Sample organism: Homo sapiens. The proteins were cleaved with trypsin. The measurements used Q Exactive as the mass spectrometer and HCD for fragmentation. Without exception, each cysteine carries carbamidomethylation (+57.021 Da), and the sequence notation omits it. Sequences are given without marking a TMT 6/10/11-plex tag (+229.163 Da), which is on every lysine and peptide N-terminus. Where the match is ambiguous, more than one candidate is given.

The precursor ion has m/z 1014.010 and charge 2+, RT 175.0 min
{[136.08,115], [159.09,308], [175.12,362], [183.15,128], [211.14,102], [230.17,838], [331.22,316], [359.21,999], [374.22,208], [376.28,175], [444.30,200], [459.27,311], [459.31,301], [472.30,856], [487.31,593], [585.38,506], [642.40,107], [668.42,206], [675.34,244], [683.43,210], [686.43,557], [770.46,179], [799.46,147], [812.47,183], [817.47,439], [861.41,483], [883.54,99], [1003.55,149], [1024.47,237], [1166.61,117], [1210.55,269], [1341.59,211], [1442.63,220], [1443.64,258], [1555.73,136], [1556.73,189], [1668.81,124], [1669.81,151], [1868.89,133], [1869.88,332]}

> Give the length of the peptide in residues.
It has 15 residues.

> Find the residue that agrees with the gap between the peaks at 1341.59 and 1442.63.
The spacing comes out at 101.04. That corresponds to threonine (T), residue mass 101.05.

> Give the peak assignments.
{"y1 +R": 175.12, "y4 +ANV": 459.27, "y6 +SE": 675.34, "y8 +GE": 861.41, "y10 +W(+15.99)F": 1210.55, "y11 +M": 1341.59, "y12 +T": 1442.63, "y13 +L": 1555.73, "y14 +L": 1668.81, "b1 +E": 359.21, "b2 +L": 472.30, "b3 +L": 585.38, "b4 +T": 686.43, "b5 +M": 817.47, "b7 +W(+15.99)F": 1166.61, "b4-H2O": 668.42, "b5-H2O": 799.46, "a1": 331.22, "a2": 444.30, "immonium W": 159.09, "tag ion": 230.17, "y12 M+1": 1443.64, "y13 M+1": 1556.73, "y14 M+1": 1669.81}

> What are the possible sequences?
{"ELLTMW(+15.99)FGESEANVR": 0.99}

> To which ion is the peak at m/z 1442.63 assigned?
m/z 1442.63 is labelled y12, which refers to the last 12 residues (TMWFGESEANVR), charge 1+.